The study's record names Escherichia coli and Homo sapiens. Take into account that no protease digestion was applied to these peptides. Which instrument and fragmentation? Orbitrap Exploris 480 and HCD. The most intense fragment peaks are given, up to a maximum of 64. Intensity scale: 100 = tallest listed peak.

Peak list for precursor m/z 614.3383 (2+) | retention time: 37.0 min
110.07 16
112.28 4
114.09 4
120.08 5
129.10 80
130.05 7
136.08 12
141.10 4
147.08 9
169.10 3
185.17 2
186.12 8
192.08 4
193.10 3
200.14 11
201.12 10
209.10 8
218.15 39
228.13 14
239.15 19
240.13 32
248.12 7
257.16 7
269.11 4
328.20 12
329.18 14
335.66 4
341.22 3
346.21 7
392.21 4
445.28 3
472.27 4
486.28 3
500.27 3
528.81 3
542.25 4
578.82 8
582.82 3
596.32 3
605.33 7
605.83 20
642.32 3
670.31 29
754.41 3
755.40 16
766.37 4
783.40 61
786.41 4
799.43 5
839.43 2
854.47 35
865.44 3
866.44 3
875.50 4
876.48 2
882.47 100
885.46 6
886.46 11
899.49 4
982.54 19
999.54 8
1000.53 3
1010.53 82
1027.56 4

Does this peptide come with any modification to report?
Yes. Present: acetylation on the N-terminus.

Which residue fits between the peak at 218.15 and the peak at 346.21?
A residue mass of 128.06, that of glutamine (Q), matches the observed gap of 128.06.

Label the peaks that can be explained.
mz,ion
114.09,a1
200.14,y2-H2O
201.12,y2-NH3
218.15,y2
228.13,internal VQ
257.16,internal QK
328.20,y3-H2O
329.18,y3-NH3
335.66,b5²⁺
341.22,internal QLV
346.21,y3
392.21,b6²⁺
445.28,y4
486.28,y8²⁺
542.25,b4
605.33,p-H2O²⁺
605.83,p-NH3²⁺
642.32,a5
670.31,b5
755.40,a6
766.37,b6-NH3
783.40,b6
854.47,a7
865.44,b7-NH3
882.47,b7
982.54,a8
1010.53,b8

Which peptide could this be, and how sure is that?
[Acetyl]-VDREQLVQKA
Confidence in the match: very strong